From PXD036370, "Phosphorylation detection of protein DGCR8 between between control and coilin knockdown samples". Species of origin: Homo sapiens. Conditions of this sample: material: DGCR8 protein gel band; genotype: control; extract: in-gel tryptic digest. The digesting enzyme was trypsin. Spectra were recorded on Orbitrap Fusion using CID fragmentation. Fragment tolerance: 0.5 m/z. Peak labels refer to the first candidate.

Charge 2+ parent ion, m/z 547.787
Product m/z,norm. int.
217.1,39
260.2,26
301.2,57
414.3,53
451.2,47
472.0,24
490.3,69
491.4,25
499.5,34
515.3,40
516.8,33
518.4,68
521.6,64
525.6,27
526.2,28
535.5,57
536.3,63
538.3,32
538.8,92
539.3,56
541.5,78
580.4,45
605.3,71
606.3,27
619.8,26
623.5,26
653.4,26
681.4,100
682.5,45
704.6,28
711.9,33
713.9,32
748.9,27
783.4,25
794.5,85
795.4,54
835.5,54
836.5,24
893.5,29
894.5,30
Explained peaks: 681.4 y5 | 794.5 y6 | 893.5 y7 | 301.2 b3 | 414.3 b4 | 538.8 p-H2O++ | 682.5 y5 iso1 | 795.4 y6 iso1
Candidate: NSVLPM[Oxidation]VYR (60%)
Measured neutral mass: 1093.559 Da